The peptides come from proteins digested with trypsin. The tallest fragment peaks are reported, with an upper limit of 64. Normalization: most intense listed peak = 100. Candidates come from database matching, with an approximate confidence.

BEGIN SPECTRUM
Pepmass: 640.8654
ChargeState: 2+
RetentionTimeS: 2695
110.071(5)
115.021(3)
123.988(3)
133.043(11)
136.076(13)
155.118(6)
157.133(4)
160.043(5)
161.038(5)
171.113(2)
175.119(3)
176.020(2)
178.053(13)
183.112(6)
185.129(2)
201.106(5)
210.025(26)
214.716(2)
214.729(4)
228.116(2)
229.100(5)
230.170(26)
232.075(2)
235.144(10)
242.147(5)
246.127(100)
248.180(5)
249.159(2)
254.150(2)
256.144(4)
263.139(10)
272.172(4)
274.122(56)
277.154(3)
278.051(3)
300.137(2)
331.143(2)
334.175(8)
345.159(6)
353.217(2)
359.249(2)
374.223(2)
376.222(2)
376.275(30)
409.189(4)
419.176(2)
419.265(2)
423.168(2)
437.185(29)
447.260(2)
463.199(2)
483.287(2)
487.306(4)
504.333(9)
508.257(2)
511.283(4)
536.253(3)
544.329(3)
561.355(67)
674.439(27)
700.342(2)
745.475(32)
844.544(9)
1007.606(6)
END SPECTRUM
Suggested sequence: C(cam)IYVAIGQK(tmt)
Certainty: 0.99
Elemental formula: C55[13C]4H98N13[15N]O15S
Backbone bonds with an ion: 7 of 8
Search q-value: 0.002
Taxon: Homo sapiens
Order not shown by the fragments: C1-I2
Annotated peaks: a_1 (133.04), Y immonium (136.08), int. AI-CO (157.13), int. VA (171.11), int. AI (185.13), whole tag (230.17), int. YV-CO (235.14), int. AIG (242.15), a_2 (246.13), int. IY-CO (249.16), int. YV (263.14), b_2 (274.12), int. IY (277.15), int. YVA (334.18), y_1-NH3 (359.25), int. IYV (376.22), y_1 (376.28), a_3 (409.19), b_3-H2O (419.18), b_3 (437.19), int. IYVA (447.26), y_2-NH3 (487.31), y_2 (504.33), a_4 (508.26), b_4 (536.25), y_3-NH3 (544.33), y_3 (561.36), y_4 (674.44), y_5 (745.48), y_6 (844.54), y_7 (1007.61)